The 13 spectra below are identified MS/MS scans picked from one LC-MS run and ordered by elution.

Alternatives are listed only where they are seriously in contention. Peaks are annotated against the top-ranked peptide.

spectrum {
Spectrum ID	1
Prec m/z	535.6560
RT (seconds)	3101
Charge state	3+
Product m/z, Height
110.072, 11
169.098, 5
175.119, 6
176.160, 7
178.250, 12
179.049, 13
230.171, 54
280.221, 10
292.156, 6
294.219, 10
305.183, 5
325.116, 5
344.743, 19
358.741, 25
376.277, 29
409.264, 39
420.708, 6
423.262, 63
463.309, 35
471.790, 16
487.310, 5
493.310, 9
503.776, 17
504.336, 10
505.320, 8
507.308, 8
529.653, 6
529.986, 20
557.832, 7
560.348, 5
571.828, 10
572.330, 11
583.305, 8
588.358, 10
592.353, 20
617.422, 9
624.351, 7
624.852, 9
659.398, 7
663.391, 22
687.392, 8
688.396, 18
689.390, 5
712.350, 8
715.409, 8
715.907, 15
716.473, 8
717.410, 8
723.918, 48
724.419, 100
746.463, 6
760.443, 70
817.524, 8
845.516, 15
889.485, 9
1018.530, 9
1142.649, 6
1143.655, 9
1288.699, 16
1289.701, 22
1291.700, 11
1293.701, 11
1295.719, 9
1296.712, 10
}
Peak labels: {"y1": 376.28, "y2": 463.31, "y3": 592.35, "y4": 663.39, "y5": 760.44, "y6": 889.49, "y7": 1018.53, "b1 2+": 294.22, "b2": 716.47, "b2 2+": 358.74, "b3": 845.52, "b3 2+": 423.26, "b4 2+": 471.79, "b5 2+": 507.31, "b6": 1142.65, "b6 2+": 571.83, "a3": 817.52, "precursor-H2O 3+": 529.65, "tag ion": 230.17, "b6 2+ isotope": 572.33}
What it could be:
  (tmt)-K(tmt)EEPAESK(tmt) | 99%

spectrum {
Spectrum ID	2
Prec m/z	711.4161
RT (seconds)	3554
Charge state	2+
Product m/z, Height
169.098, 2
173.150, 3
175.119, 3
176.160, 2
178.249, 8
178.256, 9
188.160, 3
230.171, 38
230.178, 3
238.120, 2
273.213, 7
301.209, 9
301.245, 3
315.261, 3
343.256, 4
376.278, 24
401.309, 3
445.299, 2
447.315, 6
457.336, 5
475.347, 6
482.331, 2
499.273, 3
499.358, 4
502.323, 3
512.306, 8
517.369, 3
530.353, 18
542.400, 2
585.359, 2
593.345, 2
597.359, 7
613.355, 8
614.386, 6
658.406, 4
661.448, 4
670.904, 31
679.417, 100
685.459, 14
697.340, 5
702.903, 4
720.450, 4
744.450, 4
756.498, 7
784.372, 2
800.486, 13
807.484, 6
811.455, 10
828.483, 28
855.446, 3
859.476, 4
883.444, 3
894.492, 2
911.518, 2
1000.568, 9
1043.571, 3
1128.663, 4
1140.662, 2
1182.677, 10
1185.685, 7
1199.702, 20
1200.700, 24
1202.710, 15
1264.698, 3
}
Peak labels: {"y1": 376.28, "y2": 447.32, "b1": 343.26, "b2": 499.36, "b3": 614.39, "b5": 828.48, "y3-CH4SO": 530.35, "y5-CH4SO": 744.45, "y6-CH4SO": 859.48, "b2-NH3": 482.33, "b3-NH3": 597.36, "b5-NH3": 811.46, "b6-CH4SO": 911.52, "a1": 315.26, "a5": 800.49, "precursor-CH4SO 2+": 679.42, "precursor-NH3 2+": 702.90, "tag ion": 230.17}
What it could be:
  (tmt)-IRDVDM(ox)AK(tmt) | 99%

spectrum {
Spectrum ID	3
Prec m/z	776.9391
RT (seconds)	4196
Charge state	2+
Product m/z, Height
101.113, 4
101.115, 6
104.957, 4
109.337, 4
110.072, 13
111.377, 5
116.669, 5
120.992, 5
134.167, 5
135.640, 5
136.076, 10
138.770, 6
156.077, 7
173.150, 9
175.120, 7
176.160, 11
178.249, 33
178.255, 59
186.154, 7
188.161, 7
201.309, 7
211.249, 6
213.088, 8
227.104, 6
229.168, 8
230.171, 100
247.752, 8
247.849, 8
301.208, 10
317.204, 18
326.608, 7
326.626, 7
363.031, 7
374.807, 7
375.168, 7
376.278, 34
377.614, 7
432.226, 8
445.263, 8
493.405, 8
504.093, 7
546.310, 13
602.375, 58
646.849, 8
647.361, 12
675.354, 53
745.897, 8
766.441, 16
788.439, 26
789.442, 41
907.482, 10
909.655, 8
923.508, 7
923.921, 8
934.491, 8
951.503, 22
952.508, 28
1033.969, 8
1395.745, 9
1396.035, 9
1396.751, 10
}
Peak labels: {"y1": 376.28, "y3": 602.38, "b1": 317.20, "b2": 445.26, "b3": 546.31, "b4": 675.35, "b5": 788.44, "b6": 951.50, "a4": 647.36, "a6": 923.51, "imm. Y": 136.08, "tag ion": 230.17}
What it could be:
  (tmt)-SQTELYPEK(tmt) | 99%

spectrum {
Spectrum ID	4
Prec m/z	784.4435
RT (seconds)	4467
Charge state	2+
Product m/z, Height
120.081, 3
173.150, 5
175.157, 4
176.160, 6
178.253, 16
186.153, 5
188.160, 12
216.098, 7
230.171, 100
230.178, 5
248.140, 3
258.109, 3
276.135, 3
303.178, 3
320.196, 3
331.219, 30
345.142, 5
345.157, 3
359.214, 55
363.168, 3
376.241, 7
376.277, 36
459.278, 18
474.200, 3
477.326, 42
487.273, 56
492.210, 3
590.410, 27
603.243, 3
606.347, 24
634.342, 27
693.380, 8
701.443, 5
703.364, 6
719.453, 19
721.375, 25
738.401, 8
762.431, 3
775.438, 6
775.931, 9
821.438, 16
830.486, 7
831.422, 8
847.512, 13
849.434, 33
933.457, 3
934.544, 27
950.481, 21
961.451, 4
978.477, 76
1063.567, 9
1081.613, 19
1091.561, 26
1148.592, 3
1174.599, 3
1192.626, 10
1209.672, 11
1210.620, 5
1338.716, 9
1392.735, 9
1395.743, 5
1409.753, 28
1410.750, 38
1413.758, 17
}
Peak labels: {"y1": 376.28, "y2": 477.33, "y3": 590.41, "y4": 719.45, "y5": 847.51, "y6": 934.54, "y7": 1081.61, "y8": 1209.67, "b1": 359.21, "b2": 487.27, "b3": 634.34, "b4": 721.38, "b5": 849.43, "b6": 978.48, "b7": 1091.56, "y4-H2O": 701.44, "y5-NH3": 830.49, "b4-H2O": 703.36, "b5-H2O": 831.42, "b6-NH3": 961.45, "b8-H2O": 1174.60, "a1": 331.22, "a2": 459.28, "a3": 606.35, "a4": 693.38, "a5": 821.44, "a6": 950.48, "a7": 1063.57, "precursor-H2O 2+": 775.44, "precursor-NH3 2+": 775.93, "int. SQ": 216.10, "int. QF-CO": 248.14, "int. QE": 258.11, "int. QF": 276.14, "int. SQE": 345.14, "int. QFS-H2O": 345.16, "int. QFS": 363.17, "int. FSQE": 492.21, "imm. F": 120.08, "tag ion": 230.17}
What it could be:
  (tmt)-EQFSQEITK(tmt) | 99%

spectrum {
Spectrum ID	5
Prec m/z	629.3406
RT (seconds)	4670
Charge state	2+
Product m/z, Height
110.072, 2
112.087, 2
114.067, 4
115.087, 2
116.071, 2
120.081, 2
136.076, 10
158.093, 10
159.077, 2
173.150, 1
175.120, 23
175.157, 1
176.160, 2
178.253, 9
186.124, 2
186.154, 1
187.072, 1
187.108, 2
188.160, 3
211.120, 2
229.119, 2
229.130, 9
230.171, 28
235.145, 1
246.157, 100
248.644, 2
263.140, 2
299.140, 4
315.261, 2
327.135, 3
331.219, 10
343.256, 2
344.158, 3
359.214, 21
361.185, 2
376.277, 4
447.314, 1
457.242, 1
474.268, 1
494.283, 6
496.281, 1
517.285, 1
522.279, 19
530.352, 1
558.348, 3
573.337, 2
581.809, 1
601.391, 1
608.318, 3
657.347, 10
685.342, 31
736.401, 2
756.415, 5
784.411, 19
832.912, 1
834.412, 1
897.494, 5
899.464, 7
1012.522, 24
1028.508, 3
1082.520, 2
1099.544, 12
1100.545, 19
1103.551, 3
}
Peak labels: {"y1": 175.12, "y2": 246.16, "y3": 361.19, "y4": 474.27, "y5": 573.34, "y6": 736.40, "y7": 899.46, "b1": 359.21, "b2": 522.28, "b3": 685.34, "b4": 784.41, "b5": 897.49, "b6": 1012.52, "y1-NH3": 158.09, "y2-NH3": 229.13, "y3-NH3": 344.16, "y4-NH3": 457.24, "a1": 331.22, "a2": 494.28, "a3": 657.35, "a4": 756.42, "int. DA-CO": 159.08, "int. DA": 187.07, "int. LD": 229.12, "int. YV-CO": 235.15, "int. YV": 263.14, "int. YY-CO": 299.14, "int. YY": 327.14, "imm. R-NH3": 112.09, "imm. Y": 136.08, "tag ion": 230.17}
What it could be:
  (tmt)-EYYVLDAR | 99%

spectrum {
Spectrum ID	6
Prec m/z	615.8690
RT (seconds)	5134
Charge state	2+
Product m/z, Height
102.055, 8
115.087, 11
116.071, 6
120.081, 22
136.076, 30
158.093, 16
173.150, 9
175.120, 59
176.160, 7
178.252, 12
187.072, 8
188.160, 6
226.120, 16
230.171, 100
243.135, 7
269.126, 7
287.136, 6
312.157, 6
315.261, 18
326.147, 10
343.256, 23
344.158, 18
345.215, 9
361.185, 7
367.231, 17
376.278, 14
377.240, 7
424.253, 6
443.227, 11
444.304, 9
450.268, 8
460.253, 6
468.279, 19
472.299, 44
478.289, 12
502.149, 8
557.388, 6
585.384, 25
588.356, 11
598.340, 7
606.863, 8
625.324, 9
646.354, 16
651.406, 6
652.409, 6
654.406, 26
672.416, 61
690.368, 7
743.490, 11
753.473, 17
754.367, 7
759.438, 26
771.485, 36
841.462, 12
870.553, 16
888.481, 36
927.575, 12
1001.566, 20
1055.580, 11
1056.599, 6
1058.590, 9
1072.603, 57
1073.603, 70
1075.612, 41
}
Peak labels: {"y1": 175.12, "y3": 361.19, "y4": 460.25, "y6": 646.35, "y7": 759.44, "y8": 888.48, "b1": 343.26, "b2": 472.30, "b3": 585.38, "b4": 672.42, "b5": 771.49, "b6": 870.55, "b7": 927.58, "y1-NH3": 158.09, "y2-NH3": 287.14, "y3-NH3": 344.16, "y4-NH3": 443.23, "b4-H2O": 654.41, "b5-H2O": 753.47, "a1": 315.26, "a2": 444.30, "a3": 557.39, "a5": 743.49, "precursor-H2O 2+": 606.86, "int. GE": 187.07, "int. EI": 243.14, "imm. E": 102.06, "tag ion": 230.17}
What it could be:
  (tmt)-LEISVVGER | 99%

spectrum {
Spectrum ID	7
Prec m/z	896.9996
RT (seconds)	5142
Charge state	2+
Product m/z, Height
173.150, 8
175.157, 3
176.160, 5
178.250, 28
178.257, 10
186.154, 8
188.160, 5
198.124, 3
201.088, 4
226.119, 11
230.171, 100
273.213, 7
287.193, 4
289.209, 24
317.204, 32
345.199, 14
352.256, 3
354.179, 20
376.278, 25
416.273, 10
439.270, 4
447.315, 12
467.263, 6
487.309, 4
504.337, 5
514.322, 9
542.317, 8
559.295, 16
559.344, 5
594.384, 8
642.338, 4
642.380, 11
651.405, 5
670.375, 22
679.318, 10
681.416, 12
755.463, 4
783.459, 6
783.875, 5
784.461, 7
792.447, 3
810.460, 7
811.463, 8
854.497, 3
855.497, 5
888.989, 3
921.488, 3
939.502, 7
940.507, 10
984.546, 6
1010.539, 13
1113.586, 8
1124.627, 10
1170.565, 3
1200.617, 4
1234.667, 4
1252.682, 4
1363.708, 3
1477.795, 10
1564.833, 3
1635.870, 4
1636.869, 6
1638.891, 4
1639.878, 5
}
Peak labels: {"y1": 376.28, "y2": 447.32, "y3": 594.38, "y4": 681.42, "y5": 810.46, "y6": 939.50, "y7": 1010.54, "b1": 317.20, "b3": 542.32, "b4": 670.38, "b5": 783.46, "b6": 854.50, "y5-H2O": 792.45, "y6-H2O": 921.49, "y9-NH3": 1234.67, "a1": 289.21, "a3": 514.32, "a4": 642.38, "a5": 755.46, "int. PQQ": 354.18, "int. PQQI": 467.26, "tag ion": 230.17}
What it could be:
  (tmt)-SPQQIAEESFAK(tmt) | 99%

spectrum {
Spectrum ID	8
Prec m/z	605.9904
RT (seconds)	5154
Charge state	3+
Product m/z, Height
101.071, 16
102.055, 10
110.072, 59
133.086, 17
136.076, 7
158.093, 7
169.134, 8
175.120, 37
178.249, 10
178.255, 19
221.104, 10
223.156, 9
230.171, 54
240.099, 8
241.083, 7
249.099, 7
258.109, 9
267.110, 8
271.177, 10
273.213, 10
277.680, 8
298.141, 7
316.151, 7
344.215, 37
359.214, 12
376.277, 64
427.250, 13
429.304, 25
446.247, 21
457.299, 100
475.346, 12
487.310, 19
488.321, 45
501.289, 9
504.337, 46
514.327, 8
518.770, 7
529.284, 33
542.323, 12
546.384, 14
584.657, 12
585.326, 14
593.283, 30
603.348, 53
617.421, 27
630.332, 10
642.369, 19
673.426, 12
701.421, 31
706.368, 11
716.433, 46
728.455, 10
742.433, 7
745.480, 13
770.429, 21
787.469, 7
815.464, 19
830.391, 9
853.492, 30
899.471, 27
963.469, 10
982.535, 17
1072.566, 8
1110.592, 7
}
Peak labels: {"y1": 175.12, "y4": 488.32, "y5": 603.35, "y6": 716.43, "y7": 853.49, "y7 2+": 427.25, "y8": 982.54, "y9": 1110.59, "b1": 359.21, "b2": 446.25, "b3": 593.28, "b4": 706.37, "b6": 963.47, "y1-NH3": 158.09, "y2-NH3": 271.18, "b3-CH4SO": 529.28, "b4-CH4SO": 642.37, "b5-CH4SO": 770.43, "b6-CH4SO": 899.47, "precursor-CH4SO 3+": 584.66, "int. IDS-H2O": 298.14, "int. IDS": 316.15, "imm. Q": 101.07, "imm. E": 102.06, "imm. H": 110.07, "tag ion": 230.17}
What it could be:
  (tmt)-ESM(ox)LQEHIDSLIR | 99%

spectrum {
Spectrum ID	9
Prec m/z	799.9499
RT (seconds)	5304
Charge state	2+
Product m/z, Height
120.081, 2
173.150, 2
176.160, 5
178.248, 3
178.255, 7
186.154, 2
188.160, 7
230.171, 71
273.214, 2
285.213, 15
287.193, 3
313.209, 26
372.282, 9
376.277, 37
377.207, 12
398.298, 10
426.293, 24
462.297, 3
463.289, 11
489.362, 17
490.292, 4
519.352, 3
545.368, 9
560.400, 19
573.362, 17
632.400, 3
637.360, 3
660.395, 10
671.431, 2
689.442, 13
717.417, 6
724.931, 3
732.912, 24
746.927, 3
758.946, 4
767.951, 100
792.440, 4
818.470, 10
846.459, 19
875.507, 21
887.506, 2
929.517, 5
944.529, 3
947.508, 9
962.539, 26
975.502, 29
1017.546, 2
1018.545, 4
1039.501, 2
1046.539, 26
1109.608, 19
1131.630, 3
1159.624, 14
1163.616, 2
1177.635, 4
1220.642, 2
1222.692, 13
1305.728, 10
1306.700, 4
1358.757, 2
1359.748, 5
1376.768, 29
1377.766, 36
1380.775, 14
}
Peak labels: {"y1": 376.28, "y2": 489.36, "y3": 560.40, "y4": 689.44, "y6": 875.51, "y7": 962.54, "y8": 1109.61, "y9": 1222.69, "b1": 377.21, "b2": 490.29, "b3": 637.36, "b7": 1039.50, "y4-H2O": 671.43, "y7-H2O": 944.53, "b2-CH4SO": 426.29, "b3-CH4SO": 573.36, "b4-CH4SO": 660.40, "b5-CH4SO": 717.42, "b6-CH4SO": 846.46, "b7-CH4SO": 975.50, "b8-CH4SO": 1046.54, "b9-CH4SO": 1159.62, "a2": 462.30, "precursor-CH4SO 2+": 767.95, "imm. F": 120.08, "tag ion": 230.17}
What it could be:
  (tmt)-M(ox)LFSGEEALK(tmt) | 99%

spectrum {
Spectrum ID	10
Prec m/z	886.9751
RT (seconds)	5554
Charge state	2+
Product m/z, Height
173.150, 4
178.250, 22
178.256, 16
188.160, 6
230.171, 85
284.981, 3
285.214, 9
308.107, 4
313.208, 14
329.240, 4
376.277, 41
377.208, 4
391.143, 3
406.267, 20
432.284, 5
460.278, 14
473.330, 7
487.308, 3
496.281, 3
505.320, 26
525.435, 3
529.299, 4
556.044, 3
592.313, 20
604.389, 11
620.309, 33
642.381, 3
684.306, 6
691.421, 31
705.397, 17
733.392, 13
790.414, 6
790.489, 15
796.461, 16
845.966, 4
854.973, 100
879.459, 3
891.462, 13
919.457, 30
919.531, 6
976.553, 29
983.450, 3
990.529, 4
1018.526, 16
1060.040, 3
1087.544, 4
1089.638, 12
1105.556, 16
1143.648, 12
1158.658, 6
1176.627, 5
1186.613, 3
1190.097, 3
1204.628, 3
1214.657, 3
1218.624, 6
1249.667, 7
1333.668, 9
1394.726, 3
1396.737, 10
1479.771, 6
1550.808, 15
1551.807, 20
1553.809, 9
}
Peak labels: {"y1": 376.28, "y2": 505.32, "y3": 604.39, "y4": 691.42, "y5": 790.49, "y6": 919.53, "y7": 976.55, "y8": 1089.64, "y9": 1249.67, "y10": 1396.74, "b1": 377.21, "b3": 684.31, "b6": 983.45, "y2-H2O": 487.31, "b2-CH4SO": 460.28, "b3-CH4SO": 620.31, "b4-CH4SO": 733.39, "b5-CH4SO": 790.41, "b6-CH4SO": 919.46, "b7-CH4SO": 1018.53, "b8-CH4SO": 1105.56, "b9-CH4SO": 1204.63, "b10-CH4SO": 1333.67, "a2": 496.28, "precursor-CH4SO 2+": 854.97, "tag ion": 230.17}
What it could be:
  (tmt)-M(ox)FC(cam)IGEVSVEK(tmt) | 99%

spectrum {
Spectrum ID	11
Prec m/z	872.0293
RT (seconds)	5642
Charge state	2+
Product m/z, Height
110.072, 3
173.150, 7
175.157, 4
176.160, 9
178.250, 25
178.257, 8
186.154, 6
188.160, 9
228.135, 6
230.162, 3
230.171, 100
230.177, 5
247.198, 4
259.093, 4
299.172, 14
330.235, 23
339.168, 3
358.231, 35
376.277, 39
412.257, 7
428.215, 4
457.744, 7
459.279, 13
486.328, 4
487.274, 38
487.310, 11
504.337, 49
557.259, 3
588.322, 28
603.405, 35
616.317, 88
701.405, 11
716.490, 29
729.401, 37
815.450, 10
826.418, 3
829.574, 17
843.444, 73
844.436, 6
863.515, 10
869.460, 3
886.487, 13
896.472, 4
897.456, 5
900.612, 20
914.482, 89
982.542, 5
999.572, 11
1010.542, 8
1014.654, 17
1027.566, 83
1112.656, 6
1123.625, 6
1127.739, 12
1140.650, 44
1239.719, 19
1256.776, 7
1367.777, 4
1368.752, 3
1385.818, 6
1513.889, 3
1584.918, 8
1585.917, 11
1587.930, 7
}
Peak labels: {"y1": 376.28, "y2": 504.34, "y3": 603.41, "y4": 716.49, "y5": 829.57, "y6": 900.61, "y7": 1014.65, "y8": 1127.74, "y9": 1256.78, "y10": 1385.82, "b1": 358.23, "b2": 487.27, "b3": 616.32, "b4": 729.40, "b5": 843.44, "b6": 914.48, "b7": 1027.57, "b8": 1140.65, "b9": 1239.72, "b10": 1367.78, "y2-H2O": 486.33, "y2-NH3": 487.31, "b5-NH3": 826.42, "b6-H2O": 896.47, "b6-NH3": 897.46, "b7-NH3": 1010.54, "b8-NH3": 1123.63, "a1": 330.24, "a2": 459.28, "a3": 588.32, "a4": 701.41, "a5": 815.45, "a6": 886.49, "a7": 999.57, "a8": 1112.66, "precursor-NH3 2+": 863.52, "int. IN": 228.14, "int. EE": 259.09, "int. INA": 299.17, "int. INAL": 412.26, "int. EINA": 428.22, "tag ion": 230.17}
What it could be:
  (tmt)-QEEINALLVQK(tmt) | 99%

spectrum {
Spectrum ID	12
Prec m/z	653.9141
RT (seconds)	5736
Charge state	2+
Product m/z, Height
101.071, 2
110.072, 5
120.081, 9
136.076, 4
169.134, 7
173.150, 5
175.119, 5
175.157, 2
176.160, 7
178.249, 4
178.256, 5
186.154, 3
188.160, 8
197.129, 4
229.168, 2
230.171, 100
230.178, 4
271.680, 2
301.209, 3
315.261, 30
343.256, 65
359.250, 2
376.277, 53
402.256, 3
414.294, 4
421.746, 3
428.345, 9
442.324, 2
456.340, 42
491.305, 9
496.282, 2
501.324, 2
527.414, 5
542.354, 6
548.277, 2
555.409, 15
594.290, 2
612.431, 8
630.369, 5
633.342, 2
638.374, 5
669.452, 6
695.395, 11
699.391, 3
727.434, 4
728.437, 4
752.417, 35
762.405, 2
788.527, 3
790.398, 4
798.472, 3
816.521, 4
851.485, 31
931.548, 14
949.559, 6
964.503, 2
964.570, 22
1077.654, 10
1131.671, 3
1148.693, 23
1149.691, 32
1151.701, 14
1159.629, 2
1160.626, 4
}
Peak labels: {"y1": 376.28, "y2": 491.31, "y3": 638.37, "y4": 695.40, "y5": 752.42, "y6": 851.49, "y7": 964.57, "b1": 343.26, "b2": 456.34, "b3": 555.41, "b4": 612.43, "b5": 669.45, "b6": 816.52, "b7": 931.55, "y1-NH3": 359.25, "a1": 315.26, "a2": 428.35, "a3": 527.41, "a6": 788.53, "imm. F": 120.08, "tag ion": 230.17}
What it could be:
  (tmt)-LIVGGFDK(tmt) | 99%

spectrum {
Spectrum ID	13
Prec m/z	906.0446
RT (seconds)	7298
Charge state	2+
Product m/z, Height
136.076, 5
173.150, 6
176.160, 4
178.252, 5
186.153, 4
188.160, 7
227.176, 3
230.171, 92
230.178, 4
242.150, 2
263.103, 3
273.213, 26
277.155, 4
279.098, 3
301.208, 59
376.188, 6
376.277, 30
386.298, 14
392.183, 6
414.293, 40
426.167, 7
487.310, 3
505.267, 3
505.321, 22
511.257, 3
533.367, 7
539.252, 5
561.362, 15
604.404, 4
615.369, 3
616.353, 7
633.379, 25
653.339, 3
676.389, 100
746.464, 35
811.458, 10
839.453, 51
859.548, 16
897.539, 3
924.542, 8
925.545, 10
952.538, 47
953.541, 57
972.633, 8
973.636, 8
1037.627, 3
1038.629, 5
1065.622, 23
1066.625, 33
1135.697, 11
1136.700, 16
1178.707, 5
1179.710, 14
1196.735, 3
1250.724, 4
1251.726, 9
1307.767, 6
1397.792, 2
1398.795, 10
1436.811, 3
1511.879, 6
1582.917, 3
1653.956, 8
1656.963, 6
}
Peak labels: {"y1": 376.28, "y2": 505.32, "y3": 633.38, "y4": 746.46, "y5": 859.55, "y6": 972.63, "y7": 1135.70, "y8": 1250.72, "y9": 1397.79, "b1": 301.21, "b2": 414.29, "b3": 561.36, "b4": 676.39, "b5": 839.45, "b6": 952.54, "b7": 1065.62, "b8": 1178.71, "y2-H2O": 487.31, "y3-H2O": 615.37, "y3-NH3": 616.35, "a1": 273.21, "a2": 386.30, "a3": 533.37, "a5": 811.46, "a6": 924.54, "a7": 1037.63, "int. LI": 227.18, "int. LQ": 242.15, "int. FD": 263.10, "int. YL": 277.16, "int. DY": 279.10, "int. LFD": 376.19, "int. DYL": 392.18, "int. FDY": 426.17, "int. DYLI": 505.27, "int. LFDY": 539.25, "imm. Y": 136.08, "tag ion": 230.17, "y6 isotope": 973.64}
What it could be:
  (tmt)-ALFDYLILQEK(tmt) | 99%

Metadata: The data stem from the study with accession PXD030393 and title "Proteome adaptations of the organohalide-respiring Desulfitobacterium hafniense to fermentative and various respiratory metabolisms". Organism(s): Desulfitobacterium hafniense DCB-2. Sample details: strain: DCB-2; material: cells; extract: OFF-Gel peptide fraction; fraction: 02. Proteins were subjected to digestion with trypsin. Mass spectrometer: Orbitrap Fusion Lumos. Fragmentation method: HCD.